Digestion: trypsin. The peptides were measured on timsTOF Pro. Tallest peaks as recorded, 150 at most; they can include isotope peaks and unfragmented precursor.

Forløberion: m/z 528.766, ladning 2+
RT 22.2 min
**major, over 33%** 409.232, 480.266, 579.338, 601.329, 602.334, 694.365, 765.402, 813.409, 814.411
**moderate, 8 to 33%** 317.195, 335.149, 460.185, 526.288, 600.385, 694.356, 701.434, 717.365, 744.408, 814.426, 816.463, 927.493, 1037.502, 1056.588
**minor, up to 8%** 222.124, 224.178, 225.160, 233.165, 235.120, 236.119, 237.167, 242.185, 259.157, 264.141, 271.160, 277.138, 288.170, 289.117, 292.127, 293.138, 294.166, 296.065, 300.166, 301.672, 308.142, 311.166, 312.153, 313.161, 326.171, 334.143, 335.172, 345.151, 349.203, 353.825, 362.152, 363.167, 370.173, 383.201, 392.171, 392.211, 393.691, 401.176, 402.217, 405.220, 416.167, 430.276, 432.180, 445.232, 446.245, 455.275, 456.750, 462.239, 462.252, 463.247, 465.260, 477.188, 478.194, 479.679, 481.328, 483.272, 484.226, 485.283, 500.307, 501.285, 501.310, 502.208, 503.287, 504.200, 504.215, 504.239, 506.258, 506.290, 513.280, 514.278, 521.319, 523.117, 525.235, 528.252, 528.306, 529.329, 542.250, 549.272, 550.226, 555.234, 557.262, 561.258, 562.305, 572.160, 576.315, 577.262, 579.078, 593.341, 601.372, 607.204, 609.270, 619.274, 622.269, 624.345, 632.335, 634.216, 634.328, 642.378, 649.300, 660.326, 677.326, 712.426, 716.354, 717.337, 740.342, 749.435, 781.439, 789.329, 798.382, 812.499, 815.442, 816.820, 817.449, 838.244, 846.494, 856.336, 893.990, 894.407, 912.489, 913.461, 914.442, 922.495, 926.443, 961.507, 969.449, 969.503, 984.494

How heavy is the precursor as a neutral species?
1055.517 Da. Working: subtract the proton mass 1.00728 from the m/z, then multiply by 2.

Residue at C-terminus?
Arginine (R)

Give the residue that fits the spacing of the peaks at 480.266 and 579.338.
gap=99.072; residue=valine (V); residue mass=99.068

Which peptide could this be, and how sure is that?
SGFADVAPHR (near certain)

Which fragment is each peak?
y3 409.232
y4 480.266
y5 579.338
y6 694.365
y7 765.402
y7^2 383.201
b3 292.127
b4 363.167
b5 478.194
b6 577.262
y2-H2O 294.166
y4-NH3 463.247
b5-H2O 460.185
a4 335.172
a6 549.272
internal FAD 334.143
Probable co-eluting peptide: LKDTVALAAR, 2+, precursor 529.32. Ions: b2 242.185, y3 317.195, y4 430.276, y6 600.385, y7 701.434, y8 816.463